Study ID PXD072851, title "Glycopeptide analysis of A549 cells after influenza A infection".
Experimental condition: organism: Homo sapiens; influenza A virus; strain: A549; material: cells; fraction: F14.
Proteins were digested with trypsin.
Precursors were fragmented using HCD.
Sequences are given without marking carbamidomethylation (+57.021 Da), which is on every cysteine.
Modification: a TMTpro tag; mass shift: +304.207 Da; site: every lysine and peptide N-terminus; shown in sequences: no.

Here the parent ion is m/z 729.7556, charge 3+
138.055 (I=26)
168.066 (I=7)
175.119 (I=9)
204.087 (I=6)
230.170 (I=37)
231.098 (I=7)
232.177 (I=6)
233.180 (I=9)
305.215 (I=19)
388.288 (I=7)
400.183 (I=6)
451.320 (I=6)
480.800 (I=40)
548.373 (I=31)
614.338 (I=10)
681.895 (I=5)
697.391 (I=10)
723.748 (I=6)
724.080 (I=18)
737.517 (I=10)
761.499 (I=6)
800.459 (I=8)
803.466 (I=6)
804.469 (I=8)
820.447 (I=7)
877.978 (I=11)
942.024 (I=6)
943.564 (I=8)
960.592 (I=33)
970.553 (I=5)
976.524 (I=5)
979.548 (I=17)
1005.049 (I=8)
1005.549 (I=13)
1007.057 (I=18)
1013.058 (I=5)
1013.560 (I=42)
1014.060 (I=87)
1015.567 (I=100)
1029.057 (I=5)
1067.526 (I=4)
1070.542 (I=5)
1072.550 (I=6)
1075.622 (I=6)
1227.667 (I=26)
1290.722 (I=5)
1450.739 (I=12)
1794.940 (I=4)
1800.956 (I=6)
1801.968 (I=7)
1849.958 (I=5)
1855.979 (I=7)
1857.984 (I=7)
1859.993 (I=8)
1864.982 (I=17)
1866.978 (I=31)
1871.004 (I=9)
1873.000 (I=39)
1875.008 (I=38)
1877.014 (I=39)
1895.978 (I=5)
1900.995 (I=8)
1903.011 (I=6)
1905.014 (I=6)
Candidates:
1) KCNTDQAGRPK (confidence 0.99)
Modifications: only the fixed ones; Bonds covered: 7 of 10; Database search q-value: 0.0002; Protein match: DNA replication licensing factor MCM5 (MCM5, P33992); Position in protein: 196-206; Organism: Homo sapiens; Precursor neutral mass: 2186.245 Da
Fragment annotation:
305.215  whole tag
451.320  y1
480.800  y6^2
548.373  y2
614.338  b5^2
723.748  p-H2O^3
724.080  p-NH3^3
737.517  b1
761.499  y4
820.447  b9^2
943.564  y6-NH3
960.592  y6
1075.622  y7
1227.667  b5
1290.722  y9
1450.739  y10